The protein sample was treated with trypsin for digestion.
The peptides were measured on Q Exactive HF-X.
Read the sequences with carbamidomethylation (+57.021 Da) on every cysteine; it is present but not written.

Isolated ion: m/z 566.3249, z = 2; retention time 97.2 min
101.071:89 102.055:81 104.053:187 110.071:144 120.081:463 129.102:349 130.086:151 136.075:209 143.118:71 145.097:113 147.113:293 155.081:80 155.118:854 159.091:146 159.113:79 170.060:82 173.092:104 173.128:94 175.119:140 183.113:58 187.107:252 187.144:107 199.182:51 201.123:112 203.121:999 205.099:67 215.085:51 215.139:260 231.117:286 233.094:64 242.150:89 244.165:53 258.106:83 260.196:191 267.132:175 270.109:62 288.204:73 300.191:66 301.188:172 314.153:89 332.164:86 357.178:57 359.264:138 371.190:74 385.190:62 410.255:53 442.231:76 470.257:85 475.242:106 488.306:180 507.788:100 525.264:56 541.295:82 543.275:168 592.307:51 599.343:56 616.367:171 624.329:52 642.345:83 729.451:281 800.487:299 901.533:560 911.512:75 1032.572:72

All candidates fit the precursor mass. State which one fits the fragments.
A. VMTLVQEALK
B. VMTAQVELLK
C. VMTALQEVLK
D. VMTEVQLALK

Select C (VMTALQEVLK). Number of matched b and y ions: 7 for A, 8 for B, 11 for C and 7 for D.

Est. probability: 0.99
Marked peaks: 203.12 -> a2, 901.53 -> y8, 129.10 -> y1-H2O, 800.49 -> y7, 147.11 -> y1, 231.12 -> b2, 729.45 -> y6, 260.20 -> y2, 104.05 -> immonium M, 488.31 -> y4, 616.37 -> y5, 130.09 -> y1-NH3, 359.26 -> y3, 145.10 -> TA-CO internal, 173.09 -> TA internal, 507.79 -> y9-H2O 2+, 242.15 -> LQ internal, 101.07 -> immonium Q, 314.15 -> b3-H2O, 332.16 -> b3, 470.26 -> LQEV internal, 258.11 -> QE internal, 102.06 -> immonium E, 155.08 -> TA-H2O internal, 442.23 -> ALQE internal, 371.19 -> LQE internal, 1032.57 -> y9, 205.10 -> MT-CO internal, 233.09 -> MT internal, 385.19 -> b4-H2O, 357.18 -> QEV internal, 599.34 -> y5-NH3, 215.09 -> MT-H2O internal